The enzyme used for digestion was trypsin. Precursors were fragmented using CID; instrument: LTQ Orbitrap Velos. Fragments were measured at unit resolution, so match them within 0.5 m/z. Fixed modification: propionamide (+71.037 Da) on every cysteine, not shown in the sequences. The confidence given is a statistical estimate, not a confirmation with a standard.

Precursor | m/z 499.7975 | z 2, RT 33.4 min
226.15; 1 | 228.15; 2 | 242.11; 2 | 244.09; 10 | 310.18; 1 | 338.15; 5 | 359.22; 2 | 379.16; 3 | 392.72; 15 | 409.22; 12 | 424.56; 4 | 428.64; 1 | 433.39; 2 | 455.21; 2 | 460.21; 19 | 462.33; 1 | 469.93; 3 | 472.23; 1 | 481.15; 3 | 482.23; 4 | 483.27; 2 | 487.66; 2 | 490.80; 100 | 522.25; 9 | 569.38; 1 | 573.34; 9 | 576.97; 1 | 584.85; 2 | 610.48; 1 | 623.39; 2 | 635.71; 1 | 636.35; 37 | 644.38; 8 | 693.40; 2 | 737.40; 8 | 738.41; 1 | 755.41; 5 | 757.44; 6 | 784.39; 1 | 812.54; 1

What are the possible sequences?
QIIAITDPK
ID confidence: 99%

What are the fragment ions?
p-H2O++ at 490.80 | y4 at 460.21 | b4-NH3 at 409.22 | y2 at 244.09 | y5 at 573.34 | b5-NH3 at 522.25 | b7-H2O at 737.40 | y6 at 644.38 | y7 at 757.44 | b7 at 755.41 | b3-NH3 at 338.15 | y7++ at 379.16 | b6-NH3 at 623.39 | y3 at 359.22

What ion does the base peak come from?
Identity of m/z 490.80: p-H2O++ - the whole peptide after loss of water.